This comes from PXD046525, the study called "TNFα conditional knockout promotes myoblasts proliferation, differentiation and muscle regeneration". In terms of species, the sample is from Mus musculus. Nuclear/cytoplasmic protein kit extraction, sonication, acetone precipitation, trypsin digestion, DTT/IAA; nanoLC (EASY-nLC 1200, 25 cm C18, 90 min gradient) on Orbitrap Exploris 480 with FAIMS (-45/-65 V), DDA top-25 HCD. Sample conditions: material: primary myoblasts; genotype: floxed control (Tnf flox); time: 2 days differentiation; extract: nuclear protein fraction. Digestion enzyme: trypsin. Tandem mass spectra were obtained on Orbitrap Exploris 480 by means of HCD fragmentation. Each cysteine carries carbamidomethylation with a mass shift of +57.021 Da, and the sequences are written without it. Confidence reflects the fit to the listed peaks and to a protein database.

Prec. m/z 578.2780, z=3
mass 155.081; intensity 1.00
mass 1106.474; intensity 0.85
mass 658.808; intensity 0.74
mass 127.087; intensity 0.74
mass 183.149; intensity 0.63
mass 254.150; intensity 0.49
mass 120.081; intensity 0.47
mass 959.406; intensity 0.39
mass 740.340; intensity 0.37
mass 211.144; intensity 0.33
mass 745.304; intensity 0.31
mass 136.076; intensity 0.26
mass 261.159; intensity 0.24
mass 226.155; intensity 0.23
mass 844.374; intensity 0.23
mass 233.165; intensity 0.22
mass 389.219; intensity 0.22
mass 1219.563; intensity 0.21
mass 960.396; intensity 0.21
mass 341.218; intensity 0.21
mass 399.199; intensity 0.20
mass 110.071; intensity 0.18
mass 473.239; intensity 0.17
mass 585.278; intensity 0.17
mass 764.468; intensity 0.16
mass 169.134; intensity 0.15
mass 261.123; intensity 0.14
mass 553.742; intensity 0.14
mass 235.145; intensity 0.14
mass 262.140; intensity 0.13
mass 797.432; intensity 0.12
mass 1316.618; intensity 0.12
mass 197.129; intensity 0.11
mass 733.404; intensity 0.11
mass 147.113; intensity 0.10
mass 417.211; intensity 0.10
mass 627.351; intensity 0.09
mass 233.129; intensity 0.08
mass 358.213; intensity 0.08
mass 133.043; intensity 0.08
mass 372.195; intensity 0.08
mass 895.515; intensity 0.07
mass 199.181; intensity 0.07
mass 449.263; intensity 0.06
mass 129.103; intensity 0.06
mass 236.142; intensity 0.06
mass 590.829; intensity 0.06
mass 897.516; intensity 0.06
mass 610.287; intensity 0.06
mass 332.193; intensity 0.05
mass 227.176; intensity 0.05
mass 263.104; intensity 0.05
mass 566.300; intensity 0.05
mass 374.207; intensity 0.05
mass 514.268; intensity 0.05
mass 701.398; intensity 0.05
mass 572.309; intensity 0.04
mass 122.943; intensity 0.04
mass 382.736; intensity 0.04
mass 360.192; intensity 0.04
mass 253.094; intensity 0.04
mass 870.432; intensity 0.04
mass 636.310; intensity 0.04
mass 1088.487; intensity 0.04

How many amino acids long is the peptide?
A total of 14 residues.

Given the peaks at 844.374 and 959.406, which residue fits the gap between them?
The match is aspartate (D): gap 115.032, residue mass 115.027.

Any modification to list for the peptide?
None.

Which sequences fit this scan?
GPVYPIFDVCWHDK
Confidence: 0.99

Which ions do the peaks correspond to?
147.113 → y1
262.140 → y2
399.199 → y3
585.278 → y4
745.304 → y5
844.374 → y6
959.406 → y7
1106.474 → y8
553.742 → y8^2+
1219.563 → y9
610.287 → y9^2+
1316.618 → y10
658.808 → y10^2+
740.340 → y11^2+
155.081 → b2
254.150 → b3
417.211 → b4
514.268 → b5
627.351 → b6
129.103 → y1-H2O
236.142 → b3-H2O
127.087 → a2
226.155 → a3
389.219 → a4
169.134 → int. PV-CO
183.149 → int. PI-CO
197.129 → int. PV
211.144 → int. PI
233.129 → int. YP-CO
233.165 → int. IF-CO
253.094 → int. HD
261.123 → int. YP
261.159 → int. IF
263.104 → int. FD
358.213 → int. PIF
360.192 → int. PVY
374.207 → int. YPI
473.239 → int. PIFD
572.309 → int. PIFDV
110.071 → imm. H
120.081 → imm. F
133.043 → imm. C(cam)
136.076 → imm. Y

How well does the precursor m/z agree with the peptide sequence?
The error is +2.5 ppm, given a calculated m/z of 578.2766.